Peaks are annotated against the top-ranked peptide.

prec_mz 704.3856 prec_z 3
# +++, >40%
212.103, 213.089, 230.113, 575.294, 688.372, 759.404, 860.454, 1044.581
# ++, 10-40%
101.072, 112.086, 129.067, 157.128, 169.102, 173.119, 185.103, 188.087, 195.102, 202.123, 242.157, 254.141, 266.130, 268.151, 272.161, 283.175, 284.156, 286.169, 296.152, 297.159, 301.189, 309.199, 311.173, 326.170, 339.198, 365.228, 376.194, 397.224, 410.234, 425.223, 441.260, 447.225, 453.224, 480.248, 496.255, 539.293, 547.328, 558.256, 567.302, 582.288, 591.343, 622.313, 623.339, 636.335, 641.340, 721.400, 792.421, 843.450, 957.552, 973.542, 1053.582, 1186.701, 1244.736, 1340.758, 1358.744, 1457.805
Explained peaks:
  101.072 a2
  112.086 immonium R-NH3
  129.067 b2
  212.103 b3-H2O
  213.089 internal PD
  230.113 b3
  272.161 internal ATV
  311.173 b4-H2O
  326.170 internal PDI
  376.194 y4
  447.225 y5
  558.256 y6-NH3
  575.294 y6
  636.335 b7-H2O
  688.372 y7
  759.404 y8
  843.450 y17 2+
  860.454 y9
  973.542 y10
  1044.581 y11
  1358.744 y14
  1457.805 y15
Peptide: GATVPDIVNTVAITAIQAGGRS (prob. 99%)
PTMs: none
Elemental formula: C90H155N27O31
Monoisotopic mass: 2110.1382 Da
Precursor mass error: -1.5 ppm
Bond coverage: 13 of 21
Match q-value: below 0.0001
Source protein: Phosphate acetyltransferase (pta, P77844)
Location: 308-329
Protein's organism: Corynebacterium glutamicum

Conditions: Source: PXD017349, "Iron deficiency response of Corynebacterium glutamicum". Origin (species): Corynebacterium glutamicum ATCC 13032. Cells disrupted by bead beating; soluble proteins digested in solution with trypsin; ultrafiltered through a 10 kDa filter; nanoLC-MS/MS shotgun (DDA) and SWATH-MS on a TripleTOF 6600. Conditions of this sample: strain: ATCC 13032; genotype: wild type; material: cells; medium: glucose minimal medium; time: late exponential phase; treatment: regular iron; dose: 36 µM iron. Proteolytic enzyme: trypsin. Instrument = TripleTOF 6600.